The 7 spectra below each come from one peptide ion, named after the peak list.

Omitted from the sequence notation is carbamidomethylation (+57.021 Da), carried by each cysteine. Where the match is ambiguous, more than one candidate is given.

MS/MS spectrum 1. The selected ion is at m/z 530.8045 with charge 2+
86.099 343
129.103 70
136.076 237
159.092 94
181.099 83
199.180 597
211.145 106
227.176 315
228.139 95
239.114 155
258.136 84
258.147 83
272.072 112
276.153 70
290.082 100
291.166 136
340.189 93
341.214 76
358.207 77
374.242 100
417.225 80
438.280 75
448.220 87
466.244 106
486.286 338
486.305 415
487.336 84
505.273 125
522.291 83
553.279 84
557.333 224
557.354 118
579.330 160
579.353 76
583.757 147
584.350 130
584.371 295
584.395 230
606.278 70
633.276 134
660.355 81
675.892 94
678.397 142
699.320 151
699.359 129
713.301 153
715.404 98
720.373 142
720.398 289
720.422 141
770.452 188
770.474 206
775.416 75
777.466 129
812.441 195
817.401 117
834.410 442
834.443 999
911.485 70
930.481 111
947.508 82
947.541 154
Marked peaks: 86.099 imm. L/I, 129.103 y1-18, 136.076 imm. Y, 199.180 a2, 227.176 b2, 258.147 y2-18, 276.153 y2, 341.214 b3, 486.286 y4, 522.291 prec-17^2, 557.333 y5, 720.398 y6, 817.401 y7-17, 834.443 y7, 930.481 y8-17, 947.508 y8
Leading candidate: LLNYAPLEK, 99%
Molecular formula: C50H81N11O14; Theoretical neutral mass: 1059.5964 Da

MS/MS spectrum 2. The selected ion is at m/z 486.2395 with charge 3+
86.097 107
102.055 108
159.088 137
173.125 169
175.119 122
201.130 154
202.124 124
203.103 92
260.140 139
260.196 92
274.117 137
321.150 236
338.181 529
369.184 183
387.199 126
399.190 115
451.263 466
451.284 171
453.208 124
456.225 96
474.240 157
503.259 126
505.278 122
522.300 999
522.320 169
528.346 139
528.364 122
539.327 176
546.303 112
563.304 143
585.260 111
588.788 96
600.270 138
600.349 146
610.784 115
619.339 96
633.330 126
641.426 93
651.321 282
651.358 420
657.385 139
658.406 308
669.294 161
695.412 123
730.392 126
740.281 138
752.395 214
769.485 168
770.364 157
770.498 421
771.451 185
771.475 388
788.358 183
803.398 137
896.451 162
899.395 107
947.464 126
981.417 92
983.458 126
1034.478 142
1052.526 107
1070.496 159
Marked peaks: 86.097 imm. L/I, 102.055 imm. E, 175.119 y1, 321.150 y2-17, 338.181 y2, 387.199 b3, 451.263 y3, 456.225 b4-18, 474.240 b4, 505.278 y4-17, 522.300 y4, 600.270 b6-18, 633.330 y5-18, 651.358 y5, 752.395 y6, 788.358 b8-18, 896.451 y8, 1070.496 y10
Leading candidate: VTWSSGSTEAIYR, 99%
Molecular formula: C64H97N17O22; Theoretical neutral mass: 1455.6994 Da

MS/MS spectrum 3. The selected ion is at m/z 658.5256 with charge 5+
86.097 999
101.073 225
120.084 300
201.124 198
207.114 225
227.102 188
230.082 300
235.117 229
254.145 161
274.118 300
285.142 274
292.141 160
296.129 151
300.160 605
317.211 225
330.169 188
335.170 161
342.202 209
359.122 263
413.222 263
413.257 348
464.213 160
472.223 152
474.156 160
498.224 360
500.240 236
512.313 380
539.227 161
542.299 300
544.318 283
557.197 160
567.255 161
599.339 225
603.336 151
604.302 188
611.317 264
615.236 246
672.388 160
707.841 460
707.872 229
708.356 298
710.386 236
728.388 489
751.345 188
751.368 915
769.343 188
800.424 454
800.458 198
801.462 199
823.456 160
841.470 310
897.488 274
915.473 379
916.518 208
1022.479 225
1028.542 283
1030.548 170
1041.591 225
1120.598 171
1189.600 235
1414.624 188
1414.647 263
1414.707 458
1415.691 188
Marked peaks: 86.097 imm. L/I, 101.073 imm. Q, 120.084 imm. F, 300.160 b3, 330.169 internal SEL, 342.202 internal DII, 359.122 internal DNE, 472.223 y12^3, 512.313 b5, 544.318 y4, 599.339 b6, 672.388 y5, 707.841 y12^2, 710.386 b7-18, 728.388 b7, 751.368 y13^2, 823.456 b8-18, 841.470 b8, 915.473 y8, 1022.479 y18^2, 1028.542 y9
Leading candidate: ADIIVSELLGSFADNELSPECLDGAQHFLK, 90%
Molecular formula: C145H226N36O49S; Theoretical neutral mass: 3287.6020 Da

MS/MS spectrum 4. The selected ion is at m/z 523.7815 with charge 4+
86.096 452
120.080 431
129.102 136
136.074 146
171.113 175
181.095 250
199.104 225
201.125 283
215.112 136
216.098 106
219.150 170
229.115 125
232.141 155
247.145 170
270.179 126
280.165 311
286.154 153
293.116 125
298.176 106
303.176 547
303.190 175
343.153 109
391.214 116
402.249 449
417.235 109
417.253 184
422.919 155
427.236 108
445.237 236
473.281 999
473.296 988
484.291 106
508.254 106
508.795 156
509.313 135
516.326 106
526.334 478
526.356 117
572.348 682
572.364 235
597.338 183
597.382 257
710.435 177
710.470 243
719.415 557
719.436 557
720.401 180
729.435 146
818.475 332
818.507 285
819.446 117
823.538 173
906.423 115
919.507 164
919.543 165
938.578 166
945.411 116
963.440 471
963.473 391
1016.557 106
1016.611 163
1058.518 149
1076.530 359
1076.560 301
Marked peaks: 86.096 imm. L/I, 120.080 imm. F, 136.074 imm. Y, 171.113 internal GI, 201.125 internal TV, 215.112 y2-17, 219.150 internal VF-28, 232.141 y2, 247.145 internal VF, 270.179 internal VAV, 280.165 internal PTV-18, 286.154 y3-17, 298.176 internal PTV, 303.176 y3, 402.249 y4, 473.281 y5, 508.795 y10^2, 572.348 y6, 719.415 y7, 818.475 y8, 906.423 b8, 919.543 y9, 963.440 b9, 1058.518 b10-18, 1076.530 b10
Leading candidate: IKAEYEGDGIPTVFVAVAGR, 99%
Molecular formula: C95H150N24O29; Theoretical neutral mass: 2091.1001 Da

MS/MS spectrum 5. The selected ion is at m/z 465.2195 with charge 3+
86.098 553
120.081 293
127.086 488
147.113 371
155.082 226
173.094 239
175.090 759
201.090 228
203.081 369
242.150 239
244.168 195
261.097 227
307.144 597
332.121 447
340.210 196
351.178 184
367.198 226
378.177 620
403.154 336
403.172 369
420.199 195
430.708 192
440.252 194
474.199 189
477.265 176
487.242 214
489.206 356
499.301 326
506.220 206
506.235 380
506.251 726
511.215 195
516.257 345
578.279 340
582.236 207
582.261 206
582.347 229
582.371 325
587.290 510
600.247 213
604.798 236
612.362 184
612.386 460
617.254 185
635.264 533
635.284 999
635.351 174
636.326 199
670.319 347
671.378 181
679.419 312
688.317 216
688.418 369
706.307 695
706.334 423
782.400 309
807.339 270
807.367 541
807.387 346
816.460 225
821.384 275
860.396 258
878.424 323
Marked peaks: 86.098 imm. L/I, 147.113 y1, 155.082 internal AT-18, 173.094 internal AT, 175.090 a2, 307.144 y2, 332.121 b3, 378.177 y3, 403.172 b4, 430.708 y8-18^2, 487.242 y9-18^2, 489.206 y4-17, 506.235 y4, 516.257 b5, 587.290 b6, 635.284 y5, 670.319 b7-18, 688.317 y6-18, 706.307 y6, 807.367 y7, 860.396 y8-18
Leading candidate: AMEALATAEQACK, 99%
Molecular formula: C56H96N16O21S2; Theoretical neutral mass: 1392.6377 Da

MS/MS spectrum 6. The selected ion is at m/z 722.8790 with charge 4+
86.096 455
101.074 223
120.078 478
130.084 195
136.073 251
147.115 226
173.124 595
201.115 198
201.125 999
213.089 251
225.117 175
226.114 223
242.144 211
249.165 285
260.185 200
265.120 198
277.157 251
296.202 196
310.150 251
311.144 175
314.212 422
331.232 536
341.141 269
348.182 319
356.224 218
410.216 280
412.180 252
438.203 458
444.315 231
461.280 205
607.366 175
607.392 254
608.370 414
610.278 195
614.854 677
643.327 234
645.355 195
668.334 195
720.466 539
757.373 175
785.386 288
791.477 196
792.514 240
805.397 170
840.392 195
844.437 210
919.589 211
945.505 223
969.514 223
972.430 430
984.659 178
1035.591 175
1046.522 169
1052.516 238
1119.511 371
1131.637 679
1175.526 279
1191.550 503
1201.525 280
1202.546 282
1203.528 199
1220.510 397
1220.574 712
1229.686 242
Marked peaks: 86.096 imm. L/I, 130.084 y1-17, 136.073 imm. Y, 147.115 y1, 201.125 b2, 296.202 b3-18, 314.212 b3, 331.232 y3, 438.203 internal PPDQ, 444.315 y4, 461.280 internal ALYL, 607.392 y5, 614.854 y11^2, 720.466 y6, 1131.637 y10
Leading candidate: SLLQPQEDDRVMFTPPDQALYLAIK, 90%
Molecular formula: C130H206N32O40S; Theoretical neutral mass: 2887.4790 Da

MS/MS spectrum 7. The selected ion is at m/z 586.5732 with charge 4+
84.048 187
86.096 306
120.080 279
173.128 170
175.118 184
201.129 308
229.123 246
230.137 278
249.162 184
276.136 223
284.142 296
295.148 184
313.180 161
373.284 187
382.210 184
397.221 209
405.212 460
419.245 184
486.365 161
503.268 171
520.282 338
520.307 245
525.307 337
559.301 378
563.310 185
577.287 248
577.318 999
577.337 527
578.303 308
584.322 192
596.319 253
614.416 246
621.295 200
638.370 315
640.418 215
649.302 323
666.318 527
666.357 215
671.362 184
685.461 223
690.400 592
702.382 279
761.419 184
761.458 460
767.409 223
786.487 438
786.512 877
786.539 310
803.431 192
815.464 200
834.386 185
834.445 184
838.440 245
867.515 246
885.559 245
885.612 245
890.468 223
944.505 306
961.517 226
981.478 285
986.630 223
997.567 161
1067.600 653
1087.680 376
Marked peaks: 86.096 imm. L/I, 120.080 imm. F, 249.162 a2, 373.284 y3, 405.212 b3, 486.365 y4, 614.416 y5, 649.302 b5-17, 666.318 b5, 685.461 y6, 786.512 y7, 961.517 y17-17^2, 981.478 b8, 986.630 y9, 1087.680 y10
Leading candidate: LYQFNPAFFQTTVTAQILLK, 99%
Molecular formula: C113H171N25O29; Theoretical neutral mass: 2342.2675 Da

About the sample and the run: Species: Homo sapiens. Peptides were generated by digestion with trypsin. These spectra were measured on TripleTOF 5600.